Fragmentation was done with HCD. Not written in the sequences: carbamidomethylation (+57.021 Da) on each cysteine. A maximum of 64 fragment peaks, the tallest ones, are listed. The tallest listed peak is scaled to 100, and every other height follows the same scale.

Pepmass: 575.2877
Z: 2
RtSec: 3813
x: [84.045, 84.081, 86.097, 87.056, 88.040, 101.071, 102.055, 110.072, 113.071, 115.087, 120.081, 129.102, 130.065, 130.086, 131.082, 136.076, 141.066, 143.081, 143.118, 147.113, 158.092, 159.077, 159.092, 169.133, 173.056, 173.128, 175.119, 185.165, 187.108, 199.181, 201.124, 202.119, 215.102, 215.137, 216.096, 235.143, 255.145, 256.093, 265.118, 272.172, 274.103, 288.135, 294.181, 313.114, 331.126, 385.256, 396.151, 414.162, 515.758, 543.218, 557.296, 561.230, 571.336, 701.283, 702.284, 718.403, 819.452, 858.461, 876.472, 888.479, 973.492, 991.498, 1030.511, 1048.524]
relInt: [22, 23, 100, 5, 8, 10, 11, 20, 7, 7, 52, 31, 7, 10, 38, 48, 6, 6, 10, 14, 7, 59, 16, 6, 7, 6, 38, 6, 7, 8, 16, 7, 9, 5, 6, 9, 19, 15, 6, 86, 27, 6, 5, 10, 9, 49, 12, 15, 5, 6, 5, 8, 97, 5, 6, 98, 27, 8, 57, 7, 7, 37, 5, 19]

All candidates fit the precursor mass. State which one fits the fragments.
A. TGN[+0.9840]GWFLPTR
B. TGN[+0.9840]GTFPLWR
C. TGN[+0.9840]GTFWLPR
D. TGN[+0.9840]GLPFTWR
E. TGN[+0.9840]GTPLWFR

Answer: C

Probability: 99%
Peak annotations: 175.119 y1+ | 272.172 y2+ | 385.256 y3+ | 571.336 y4+ | 718.403 y5+ | 819.452 y6+ | 876.472 y7+ | 991.498 y8+ | 1048.524 y9+ | 159.077 b2+ | 274.103 b3+ | 331.126 b4+ | 158.092 y1-NH3+ | 255.145 y2-NH3+ | 858.461 y7-H2O+ | 973.492 y8-H2O+ | 1030.511 y9-H2O+ | 515.758 y9-H2O++ | 141.066 b2-H2O+ | 256.093 b3-H2O+ | 313.114 b4-H2O+ | 414.162 b5-H2O+ | 561.230 b6-H2O+ | 131.082 a2+ | 173.056 internal GN[+0.9840] | 86.097 L/I immonium | 120.081 F immonium | 159.092 W immonium